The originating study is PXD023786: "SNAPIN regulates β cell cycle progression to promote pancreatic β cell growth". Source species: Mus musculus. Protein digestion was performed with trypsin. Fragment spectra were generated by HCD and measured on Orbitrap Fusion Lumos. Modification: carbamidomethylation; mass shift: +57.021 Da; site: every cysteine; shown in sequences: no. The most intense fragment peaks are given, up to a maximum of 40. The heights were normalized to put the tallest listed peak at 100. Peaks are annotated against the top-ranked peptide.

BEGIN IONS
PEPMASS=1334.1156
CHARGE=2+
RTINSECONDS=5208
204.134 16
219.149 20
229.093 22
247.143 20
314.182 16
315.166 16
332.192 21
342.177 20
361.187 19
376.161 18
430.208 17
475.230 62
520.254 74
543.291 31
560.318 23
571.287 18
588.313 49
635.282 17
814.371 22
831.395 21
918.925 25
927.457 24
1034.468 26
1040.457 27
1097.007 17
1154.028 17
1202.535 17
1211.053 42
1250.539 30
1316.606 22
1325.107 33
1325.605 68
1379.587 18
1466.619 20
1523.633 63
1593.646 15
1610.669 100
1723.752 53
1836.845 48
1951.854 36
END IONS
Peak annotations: 204.134 [y2 +GK], 332.192 [y3 +Q], 520.254 [y5 +GM], 635.282 [y6 +D], 1034.468 [y9 +NRE], 1250.539 [y11 +SE], 1379.587 [y12 +E], 1466.619 [y13 +S], 1523.633 [y14 +G], 1610.669 [y15 +S], 1723.752 [y16 +L], 1836.845 [y17 +L], 918.925 [y17(2+)], 1951.854 [y18 +D], 1040.457 [y20(2+) +GA], 1097.007 [y21(2+) +I], 1154.028 [y22(2+) +N], 1211.053 [y23(2+) +N], 247.143 [b2 +VF], 361.187 [b3 +N], 475.230 [b4 +N], 588.313 [b5 +I], 831.395 [b8 +GAD], 314.182 [y3-18], 315.166 [y3-17], 1593.646 [y15-17], 1202.535 [y23-17(2+)], 571.287 [b5-17], 814.371 [b8-17], 927.457 [b9-17], 219.149 [a2], 560.318 [a5], 1325.107 [prec-18(2+)], 1325.605 [prec-17(2+)], 229.093 [int NN], 342.177 [int NNI], 376.161 [int FNN]
Candidate: VFNNIGADLLSGSESENREDGMQGK
P(correct): 99%
Next best: -
Precursor mass error: -2.8 ppm
Explained intensity: 94%
Bonds covered: 17 of 24
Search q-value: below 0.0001
Species: Mus musculus
Stretches of unproven order: V1-F2, G6-A7, S15-E16, N17-E19, G21-M22, G24-K25